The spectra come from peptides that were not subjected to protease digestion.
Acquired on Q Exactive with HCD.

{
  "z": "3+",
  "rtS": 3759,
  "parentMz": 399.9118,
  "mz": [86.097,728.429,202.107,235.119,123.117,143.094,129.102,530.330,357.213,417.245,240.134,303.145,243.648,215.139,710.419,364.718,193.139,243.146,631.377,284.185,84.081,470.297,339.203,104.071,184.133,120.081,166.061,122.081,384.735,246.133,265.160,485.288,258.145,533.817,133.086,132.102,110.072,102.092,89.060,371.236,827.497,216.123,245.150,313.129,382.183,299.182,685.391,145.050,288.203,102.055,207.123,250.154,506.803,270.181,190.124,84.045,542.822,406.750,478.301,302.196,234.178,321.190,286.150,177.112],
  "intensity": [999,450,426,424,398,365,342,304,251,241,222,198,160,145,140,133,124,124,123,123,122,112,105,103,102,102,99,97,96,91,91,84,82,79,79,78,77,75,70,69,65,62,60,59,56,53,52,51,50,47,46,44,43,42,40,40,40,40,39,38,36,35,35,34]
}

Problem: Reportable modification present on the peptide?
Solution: The answer is no.

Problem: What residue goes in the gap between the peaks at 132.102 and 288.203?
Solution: Between the peaks lies a gap of 156.101, matching arginine (R), for which the residue mass is 156.101.

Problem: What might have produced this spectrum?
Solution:
1) LEKVPTLERL, 0.99

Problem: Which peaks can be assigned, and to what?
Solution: 86.097 imm L/I; 728.429 y6; 530.330 y4; 357.213 int. EKV; 417.245 y3; 215.139 a2; 710.419 y6-H2O; 364.718 y6++; 631.377 y5; 84.081 imm K-NH3; 470.297 b4; 339.203 int. EKV-H2O; 533.817 b9++; 132.102 y1; 827.497 y7; 288.203 y2; 102.055 imm E; 84.045 imm E-H2O; 542.822 y9++; 478.301 y8++; 177.112 b3-H2O++

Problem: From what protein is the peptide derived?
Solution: Protein phosphatase 1 regulatory inhibitor subunit 16B (PPP1R16B, Q96T49), residues 14 to 23.

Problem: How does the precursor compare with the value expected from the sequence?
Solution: Using the theoretical m/z of 399.9116, one obtains an error of +0.6 ppm.